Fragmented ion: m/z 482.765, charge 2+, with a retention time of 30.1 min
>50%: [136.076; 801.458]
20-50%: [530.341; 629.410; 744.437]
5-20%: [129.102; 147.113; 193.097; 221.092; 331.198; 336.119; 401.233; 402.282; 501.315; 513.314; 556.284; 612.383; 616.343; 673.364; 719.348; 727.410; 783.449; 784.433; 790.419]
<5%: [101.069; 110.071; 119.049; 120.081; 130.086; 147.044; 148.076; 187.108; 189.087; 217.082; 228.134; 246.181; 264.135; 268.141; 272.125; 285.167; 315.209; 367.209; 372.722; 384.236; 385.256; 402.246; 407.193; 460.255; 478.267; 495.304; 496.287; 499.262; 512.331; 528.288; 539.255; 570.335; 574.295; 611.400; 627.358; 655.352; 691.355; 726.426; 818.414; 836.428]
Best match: YGDVQRVK
Confidence: 99%
Lower-ranked matches: none in contention
PTMs: none
Formula: C42H69N13O13
Theoretical neutral mass: 963.5138 Da
Explained intensity: 81%
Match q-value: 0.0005
Annotation: 147.113 = y1, 246.181 = y2, 402.282 = y3, 530.341 = y4, 629.410 = y5, 315.209 = y5²⁺, 744.437 = y6, 372.722 = y6²⁺, 801.458 = y7, 401.233 = y7²⁺, 221.092 = b2, 336.119 = b3, 719.348 = b6, 818.414 = b7, 129.102 = y1-H2O, 130.086 = y1-NH3, 385.256 = y3-NH3, 512.331 = y4-H2O, 513.314 = y4-NH3, 612.383 = y5-NH3, 726.426 = y6-H2O, 727.410 = y6-NH3, 783.449 = y7-H2O, 784.433 = y7-NH3, 193.097 = a2, 691.355 = a6, 790.419 = a7, 228.134 = internal VQ, 272.125 = internal GDV, 285.167 = internal QR, 384.236 = internal VQR, 499.262 = internal DVQR, 136.076 = imm(Y)

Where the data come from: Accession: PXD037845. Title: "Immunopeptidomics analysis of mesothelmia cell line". The sample material stems from Homo sapiens. The workflow contained no protease digestion step. Acquired on Orbitrap Fusion.